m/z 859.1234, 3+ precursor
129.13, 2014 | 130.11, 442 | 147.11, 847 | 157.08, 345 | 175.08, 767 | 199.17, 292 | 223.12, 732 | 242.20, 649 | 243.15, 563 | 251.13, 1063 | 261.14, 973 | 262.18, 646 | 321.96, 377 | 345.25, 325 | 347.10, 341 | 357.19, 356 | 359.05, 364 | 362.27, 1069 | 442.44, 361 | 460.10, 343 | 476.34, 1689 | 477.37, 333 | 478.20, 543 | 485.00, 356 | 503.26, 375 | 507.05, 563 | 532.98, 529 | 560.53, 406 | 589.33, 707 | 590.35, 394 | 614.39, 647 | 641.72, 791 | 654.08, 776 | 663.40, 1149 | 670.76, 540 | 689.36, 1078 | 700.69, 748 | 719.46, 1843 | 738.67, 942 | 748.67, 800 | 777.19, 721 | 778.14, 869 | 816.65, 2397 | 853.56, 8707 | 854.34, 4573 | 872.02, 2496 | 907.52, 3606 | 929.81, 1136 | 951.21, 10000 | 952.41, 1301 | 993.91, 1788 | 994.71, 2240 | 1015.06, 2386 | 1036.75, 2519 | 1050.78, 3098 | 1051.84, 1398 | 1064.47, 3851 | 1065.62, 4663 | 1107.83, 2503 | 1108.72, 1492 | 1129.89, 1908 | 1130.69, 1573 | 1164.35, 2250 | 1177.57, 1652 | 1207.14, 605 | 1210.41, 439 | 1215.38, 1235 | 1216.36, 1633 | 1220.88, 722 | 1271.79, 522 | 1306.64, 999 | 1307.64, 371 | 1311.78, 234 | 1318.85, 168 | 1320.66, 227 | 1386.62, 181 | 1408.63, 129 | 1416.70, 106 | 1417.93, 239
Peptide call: RQLSENRKPFNFLPMQINTNK
Confidence: near certain, 99%
Other contenders: n/a
Theoretical neutral mass: 2574.3489 Da
Precursor error: -0.2 ppm
Explained intensity: 27%
Cleavages seen: 8 of 20
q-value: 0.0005
Protein: Pericentriolar material 1 protein (Pcm1, Q9R0L6)
Observed mass: 2574.348 Da
Marked peaks: {"129.13": "a1 or y1-18", "147.11": "y1", "261.14": "y2", "345.25": "y3-17", "362.27": "y3", "476.34": "y4", "477.37": "y4 13C", "589.33": "y5", "614.39": "b5", "663.40": "b16^3", "853.56": "precursor-18^3", "929.81": "b15^2", "993.91": "b16^2", "1050.78": "b17^2", "1107.83": "b18^2", "1210.41": "y20^2", "1215.38": "b20^2"}

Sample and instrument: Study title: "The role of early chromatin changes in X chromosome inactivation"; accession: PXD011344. Source organism: Mus musculus. Sample conditions: strain: TX1072 female embryonic stem cell line or derived clone; material: embryonic stem cell nuclear extract; extract: anti-FLAG immunoprecipitation, on-bead digest. Peptides were produced with trypsin as the protease. Instrument: Orbitrap Fusion (fragmentation by HCD). Fragment masses are of low resolution, good to about 0.5 m/z.